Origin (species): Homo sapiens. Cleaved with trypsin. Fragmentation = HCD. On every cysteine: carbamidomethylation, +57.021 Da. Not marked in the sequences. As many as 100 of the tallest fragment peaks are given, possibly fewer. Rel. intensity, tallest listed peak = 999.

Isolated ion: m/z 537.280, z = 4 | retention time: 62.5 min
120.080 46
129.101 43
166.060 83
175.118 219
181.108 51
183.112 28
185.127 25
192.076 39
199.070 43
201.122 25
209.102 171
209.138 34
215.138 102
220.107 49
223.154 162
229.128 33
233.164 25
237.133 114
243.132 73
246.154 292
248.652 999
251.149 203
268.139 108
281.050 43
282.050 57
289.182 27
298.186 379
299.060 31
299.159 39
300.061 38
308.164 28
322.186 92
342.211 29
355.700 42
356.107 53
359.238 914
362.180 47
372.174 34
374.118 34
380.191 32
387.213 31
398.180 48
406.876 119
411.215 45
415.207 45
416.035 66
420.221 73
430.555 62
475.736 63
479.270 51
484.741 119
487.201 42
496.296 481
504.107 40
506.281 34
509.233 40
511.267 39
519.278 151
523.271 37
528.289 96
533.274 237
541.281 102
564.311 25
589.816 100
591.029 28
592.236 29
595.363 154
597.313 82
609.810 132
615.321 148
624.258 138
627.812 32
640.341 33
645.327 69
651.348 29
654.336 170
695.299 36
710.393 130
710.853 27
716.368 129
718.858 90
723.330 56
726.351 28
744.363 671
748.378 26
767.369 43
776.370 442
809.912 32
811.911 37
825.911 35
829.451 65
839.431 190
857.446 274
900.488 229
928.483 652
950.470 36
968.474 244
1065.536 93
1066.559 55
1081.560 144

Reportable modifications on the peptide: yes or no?
Yes, it carries cyclisation to pyroglutamate on the N-terminus.

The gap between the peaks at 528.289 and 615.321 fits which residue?
Observed difference: 87.032. Matching residue: serine (S). Residue mass: 87.032.

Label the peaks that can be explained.
y1 +R = 175.118, y2 +A = 246.154, y3 +L = 359.238, y4 +H = 496.296, y4 2+ = 248.652, y5 +V = 595.363, y5 2+ = 298.186, y6 +D = 710.393, y6 2+ = 355.700, y7 +E = 839.431, y7 2+ = 420.221, y8 +E = 968.474, y8 2+ = 484.741, y9 +L = 1081.560, y9 2+ = 541.281, y10 2+ +H = 609.810, y10 3+ = 406.876, y11 2+ +A = 645.327, y11 3+ = 430.555, y13 3+ +EL = 511.267, y14 2+ +S = 809.912, b2 +[-17.0265]-QR = 268.139, b3 +F = 415.207, b4 +L = 528.289, b5 +S = 615.321, b5 2+ = 308.164, b6 +E = 744.363, b7 +L = 857.446, b8 +A = 928.483, b9 +H = 1065.536, b9 2+ = 533.274, b10 2+ +L = 589.816, b11 2+ +E = 654.336, b12 2+ +E = 718.858, b13 2+ +D = 776.370, b14 2+ +V = 825.911, y2-NH3 = 229.128, y3-NH3 = 342.211, y4-NH3 = 479.270, y7-H2O 2+ = 411.215, y8-H2O = 950.470, y8-H2O 2+ = 475.736, b3-NH3 = 398.180, b5-H2O = 597.313, b5-H2O 2+ = 299.159, b6-H2O = 726.351, b13-H2O 2+ = 767.369, a3 = 387.213, a6 = 716.368, a7 = 829.451, a8 = 900.488, int AH-CO = 181.108, int LS-H2O = 183.112, int LA = 185.127, int LS = 201.122, int AH = 209.102, int VH-CO = 209.138, int EL-CO = 215.138, int HL-CO = 223.154, int VH = 237.133, int EL = 243.132, int HL = 251.149, int LAH = 322.186, int EED-H2O = 356.107, int HLE-H2O = 362.180, int LEE = 372.174, int EED = 374.118, int HLE = 380.191, int LEED = 487.201, int HLEE = 509.233, imm. F = 120.080

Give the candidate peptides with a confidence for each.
{"[-17.0265]-QRFLSELAHLEEDVHLAR": "99%"}